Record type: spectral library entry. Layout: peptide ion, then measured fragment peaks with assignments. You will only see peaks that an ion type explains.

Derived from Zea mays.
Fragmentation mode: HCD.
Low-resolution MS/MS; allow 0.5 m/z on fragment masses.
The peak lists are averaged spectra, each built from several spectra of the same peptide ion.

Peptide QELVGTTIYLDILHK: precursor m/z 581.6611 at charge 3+
901.61 = 999 (y7)
136.03 = 629 (Imm-Y)
738.55 = 515 (y6)
625.49 = 502 (y5)
284.20 = 424 (y2)
711.48 = 266 (b7-H2O)
902.60 = 247 (y7 isotope)
510.42 = 233 (y4)
266.16 = 232 (y2-H2O)
1014.65 = 183 (y8)
397.37 = 168 (y3)
371.25 = 138 (b3)
353.24 = 130 (b3-H2O)
509.40 = 130 (b5-H2O)
258.17 = 123 (b2)
Estimated probability: 99%